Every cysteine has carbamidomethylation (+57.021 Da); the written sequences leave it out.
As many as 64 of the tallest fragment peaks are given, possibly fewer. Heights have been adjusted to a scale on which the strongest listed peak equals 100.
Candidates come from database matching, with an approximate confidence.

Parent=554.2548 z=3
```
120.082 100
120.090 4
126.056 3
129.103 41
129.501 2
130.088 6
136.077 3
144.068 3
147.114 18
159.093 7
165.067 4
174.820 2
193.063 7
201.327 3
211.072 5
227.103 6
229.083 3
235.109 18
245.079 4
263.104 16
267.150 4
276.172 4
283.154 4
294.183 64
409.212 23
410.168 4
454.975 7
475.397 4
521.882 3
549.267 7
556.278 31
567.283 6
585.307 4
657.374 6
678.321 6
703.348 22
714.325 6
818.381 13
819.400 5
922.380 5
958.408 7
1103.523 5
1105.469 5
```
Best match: (ac)-EGLKDEEDFFDFK (high)
PTMs: acetylation on the N-terminus | Calculated monoisotopic mass: 1659.7304 Da | Precursor mass error: +7.3 ppm | Share of listed intensity explained: 79% | Protein: PHD finger protein 20-like protein 1 (PHF20L1, A8MW92) | Species: Homo sapiens | Stretches of unproven order: E1-G2, L3-E6
Peak labels: {"imm F": 120.082, "y1-H2O": 129.103, "y1-NH3": 130.088, "a1": 144.068, "y1": 147.114, "b2-H2O": 211.072, "b2": 229.083, "internal-DF-CO": 235.109, "internal-DE": 245.079, "internal-DF": 263.104, "y2-H2O": 276.172, "y2": 294.183, "y3": 409.212, "y4": 556.278, "b5-H2O": 567.283, "y5": 703.348, "b6": 714.325, "y6": 818.381, "b8": 958.408, "b9": 1105.469}

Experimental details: The sample was obtained from Homo sapiens. Digestion was done with trypsin. Fragmented using HCD.